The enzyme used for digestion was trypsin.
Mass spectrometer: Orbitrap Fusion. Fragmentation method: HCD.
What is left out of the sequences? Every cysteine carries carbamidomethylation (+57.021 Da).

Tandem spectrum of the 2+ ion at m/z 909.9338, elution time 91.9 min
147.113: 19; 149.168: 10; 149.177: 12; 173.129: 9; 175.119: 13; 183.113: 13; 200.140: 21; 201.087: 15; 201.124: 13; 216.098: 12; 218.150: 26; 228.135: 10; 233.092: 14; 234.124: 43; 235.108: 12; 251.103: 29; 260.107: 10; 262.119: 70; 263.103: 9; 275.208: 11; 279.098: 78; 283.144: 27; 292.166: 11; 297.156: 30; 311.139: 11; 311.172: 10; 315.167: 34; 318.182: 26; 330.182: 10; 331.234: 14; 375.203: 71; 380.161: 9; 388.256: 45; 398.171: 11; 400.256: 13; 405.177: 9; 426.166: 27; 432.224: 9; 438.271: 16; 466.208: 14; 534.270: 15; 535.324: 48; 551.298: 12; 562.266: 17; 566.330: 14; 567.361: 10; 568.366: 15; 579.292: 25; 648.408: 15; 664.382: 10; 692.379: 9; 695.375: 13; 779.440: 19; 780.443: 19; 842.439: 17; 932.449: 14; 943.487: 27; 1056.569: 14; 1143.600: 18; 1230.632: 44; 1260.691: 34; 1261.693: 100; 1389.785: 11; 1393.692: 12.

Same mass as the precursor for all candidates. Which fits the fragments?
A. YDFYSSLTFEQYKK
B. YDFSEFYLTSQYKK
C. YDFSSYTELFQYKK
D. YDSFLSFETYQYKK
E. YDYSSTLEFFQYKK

YDFYSSLTFEQYKK, choice A. Matched b and y ions by option: 13 for A, 7 for B, 8 for C, 5 for D and 5 for E.

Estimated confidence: very high
Assignments:
- y1, 147.113
- a2, 251.103
- y2, 275.208
- b2, 279.098
- a3, 398.171
- int. FEQ, 405.177
- b3, 426.166
- y3, 438.271
- y4, 566.330
- y5, 695.375
- y6, 842.439
- y7, 943.487
- y8, 1056.569
- y9, 1143.600
- y10, 1230.632
- y11, 1393.692